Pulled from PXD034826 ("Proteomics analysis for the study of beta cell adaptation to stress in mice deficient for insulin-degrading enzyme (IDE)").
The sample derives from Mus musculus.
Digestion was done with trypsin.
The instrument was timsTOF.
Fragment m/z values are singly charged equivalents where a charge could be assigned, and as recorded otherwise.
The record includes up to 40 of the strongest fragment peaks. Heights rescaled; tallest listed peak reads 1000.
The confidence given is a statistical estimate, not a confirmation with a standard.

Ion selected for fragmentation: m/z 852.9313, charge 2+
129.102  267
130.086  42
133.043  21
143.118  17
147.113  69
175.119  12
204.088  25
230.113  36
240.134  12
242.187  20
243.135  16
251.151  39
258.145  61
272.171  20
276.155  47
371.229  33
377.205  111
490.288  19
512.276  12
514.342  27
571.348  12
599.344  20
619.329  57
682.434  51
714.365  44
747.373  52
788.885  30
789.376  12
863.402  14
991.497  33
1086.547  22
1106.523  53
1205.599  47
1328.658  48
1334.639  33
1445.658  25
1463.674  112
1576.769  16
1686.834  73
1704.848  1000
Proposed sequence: KIEEVDKEDEITEK
Probability correct: 99%
Theoretical neutral mass: 1703.8465 Da
Protein match: Nucleolar protein 58 (Nop58, Q6DFW4)
Organism: Mus musculus
Residues the ladder does not order: E8-D9
Ions assigned: 129.102 y1-H2O, 130.086 y1-NH3, 147.113 y1, 242.187 b2, 258.145 y2-H2O, 276.155 y2, 371.229 b3, 377.205 y3, 490.288 y4, 571.348 a5, 599.344 b5, 619.329 y5, 714.365 b6, 788.885 y13++, 863.402 y7, 991.497 y8, 1086.547 b9, 1106.523 y9, 1205.599 y10, 1328.658 b11, 1334.639 y11, 1445.658 y12-H2O, 1463.674 y12, 1576.769 y13, 1704.848 precursor